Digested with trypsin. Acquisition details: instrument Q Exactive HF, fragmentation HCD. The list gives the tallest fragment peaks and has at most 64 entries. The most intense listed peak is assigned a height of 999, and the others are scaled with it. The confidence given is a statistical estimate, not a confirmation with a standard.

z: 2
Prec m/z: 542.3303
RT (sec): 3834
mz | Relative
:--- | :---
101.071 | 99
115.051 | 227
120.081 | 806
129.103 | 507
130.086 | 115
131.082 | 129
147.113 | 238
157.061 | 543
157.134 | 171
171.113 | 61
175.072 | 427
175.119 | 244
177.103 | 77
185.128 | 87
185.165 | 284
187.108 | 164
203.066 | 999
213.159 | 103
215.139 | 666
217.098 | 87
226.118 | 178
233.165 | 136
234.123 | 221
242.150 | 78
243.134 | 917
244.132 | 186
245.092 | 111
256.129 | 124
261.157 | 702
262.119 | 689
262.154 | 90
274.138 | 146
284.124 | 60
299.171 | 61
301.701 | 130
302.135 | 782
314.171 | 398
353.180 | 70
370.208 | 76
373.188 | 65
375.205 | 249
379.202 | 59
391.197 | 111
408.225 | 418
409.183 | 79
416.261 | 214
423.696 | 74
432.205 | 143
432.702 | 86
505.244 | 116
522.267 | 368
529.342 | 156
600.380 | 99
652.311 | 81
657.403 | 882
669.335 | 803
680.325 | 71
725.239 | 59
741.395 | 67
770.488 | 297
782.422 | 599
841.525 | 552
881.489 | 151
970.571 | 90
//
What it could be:
1. LEALGAIGLAR | 99%
PTMs: none
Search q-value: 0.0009
Residues the ladder does not order: G8-A10
Interpreted peaks: 175.119 = y1+, 416.261 = y4+, 529.342 = y5+, 600.380 = y6+, 657.403 = y7+, 770.488 = y8+, 841.525 = y9+, 970.571 = y10+, 243.134 = b2+, 314.171 = b3+, 215.139 = a2+, 242.150 = int ALG, 299.171 = int GAIG